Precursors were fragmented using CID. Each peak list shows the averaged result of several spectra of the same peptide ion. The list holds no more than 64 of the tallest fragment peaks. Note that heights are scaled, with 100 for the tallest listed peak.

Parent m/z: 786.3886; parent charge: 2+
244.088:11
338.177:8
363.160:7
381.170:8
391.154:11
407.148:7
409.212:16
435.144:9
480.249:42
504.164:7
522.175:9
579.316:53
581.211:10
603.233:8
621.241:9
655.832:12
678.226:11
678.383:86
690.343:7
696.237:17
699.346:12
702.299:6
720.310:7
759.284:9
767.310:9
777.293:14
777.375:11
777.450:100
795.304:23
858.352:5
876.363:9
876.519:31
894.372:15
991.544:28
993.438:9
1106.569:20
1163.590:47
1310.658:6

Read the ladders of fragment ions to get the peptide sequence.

The precursor ion (m/z 786.3886, charge 2+) has a neutral mass of 1570.763 Da.

y ladder, starting at 19.018 for water plus a proton, read from the C-terminus:
y2 338.177: +319.159 = a mass that would fit R + Y
y3 409.212: +71.035 = A
y4 480.249: +71.037 = A
y5 579.316: +99.067 = V
y6 678.383: +99.067 = V
y7 777.450: +99.067 = V
y8 876.519: +99.069 = V
y9 991.544: +115.025 = D
y10 1106.569: +115.025 = D
y11 1163.590: +57.021 = G
y12 1310.658: +147.068 = F
The gap from the last y ion to the whole peptide (MH+) is 261.11, which corresponds to a mass that would fit F + N

Reading the b ions from the N-terminus, with a proton (1.007) as the start:
b 581.211: +580.204 = an open gap
b 696.237: +115.026 = D
b 795.304: +99.067 = V
b 894.372: +99.068 = V
b 993.438: +99.066 = V

Reading, N- to C-terminus: (261.11 Da)FGDDVVVVAA(319.159 Da) (unresolved stretches are given as masses).

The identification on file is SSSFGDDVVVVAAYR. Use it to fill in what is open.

261.11 = SSS (calculated 261.096)
319.159 = YR (calculated 319.164)
Calculated mass 1570.763 Da; observed 1570.763 Da.

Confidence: 99%
Fragment annotation: 338.177 y2, 409.212 y3, 480.249 y4, 579.316 y5, 678.383 y6, 777.450 y7, 876.519 y8, 991.544 y9, 1106.569 y10, 1163.590 y11, 1310.658 y12, 655.832 y12(2+), 699.346 y13(2+), 581.211 b6, 696.237 b7, 795.304 b8, 894.372 b9, 993.438 b10, 690.343 y13-H2O(2+), 244.088 b3-H2O, 391.154 b4-H2O, 678.226 b7-H2O, 777.293 b8-H2O, 876.363 b9-H2O, 767.310 a8, 777.375 precursor-H2O(2+), 407.148 SFGD internal, 435.144 FGDD internal